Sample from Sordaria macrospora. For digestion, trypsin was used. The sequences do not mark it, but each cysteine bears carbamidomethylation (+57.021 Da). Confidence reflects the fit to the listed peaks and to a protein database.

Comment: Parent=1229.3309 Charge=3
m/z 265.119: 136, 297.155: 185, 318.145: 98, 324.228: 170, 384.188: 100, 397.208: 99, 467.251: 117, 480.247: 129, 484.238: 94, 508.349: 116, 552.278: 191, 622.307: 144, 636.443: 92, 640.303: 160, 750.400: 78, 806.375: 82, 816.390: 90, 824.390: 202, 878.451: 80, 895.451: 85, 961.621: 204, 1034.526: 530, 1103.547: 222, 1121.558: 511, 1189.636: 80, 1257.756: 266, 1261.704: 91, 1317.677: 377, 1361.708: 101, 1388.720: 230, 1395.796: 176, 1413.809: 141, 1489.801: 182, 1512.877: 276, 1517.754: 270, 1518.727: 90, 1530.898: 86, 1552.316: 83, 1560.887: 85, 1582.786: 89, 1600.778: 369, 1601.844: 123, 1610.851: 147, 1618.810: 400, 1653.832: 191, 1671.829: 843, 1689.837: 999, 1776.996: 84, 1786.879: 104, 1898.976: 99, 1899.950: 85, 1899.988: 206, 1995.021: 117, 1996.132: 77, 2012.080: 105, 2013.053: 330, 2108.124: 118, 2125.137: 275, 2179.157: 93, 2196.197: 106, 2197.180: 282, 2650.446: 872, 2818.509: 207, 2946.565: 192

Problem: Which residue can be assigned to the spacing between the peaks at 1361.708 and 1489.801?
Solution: The residue mass of lysine (K) is 128.095, which matches the gap of 128.093.

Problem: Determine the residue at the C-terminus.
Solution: Residue: leucine or isoleucine (L/I).

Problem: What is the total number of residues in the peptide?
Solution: Peptide length = 37 residues.

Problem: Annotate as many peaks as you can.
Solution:
ion	m/z
y4	467.251
y13	1361.708
y14	1489.801
b7	640.303
b9	824.390
b11	1034.526
b12	1121.558
b14	1317.677
b15	1388.720
b16	1517.754
b17	1618.810
b18	1689.837
b19	1786.879
b20	1899.988
b21	2013.053
b23	2197.180
b27	2650.446
b29	2818.509
b30	2946.565
b4-H2O	297.155
b7-H2O	622.307
b9-H2O	806.375
b12-H2O	1103.547
b12-H2O^2	552.278
b17-H2O	1600.778
b18-H2O	1671.829
b21-H2O	1995.021
b22-H2O	2108.124
b23-H2O	2179.157
b32-NH3^2	1552.316
b33-NH3^2	1601.844
int(YT)	265.119
int(PII)	324.228
int(PAQS)	384.188
int(PVAE)	397.208
int(PIILA)	508.349
int(PIILAK)	636.443

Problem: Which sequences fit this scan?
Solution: ATAAHTSPSPISPVAETAPIILAKPVEPAQSSVYTAL
P(correct): 0.99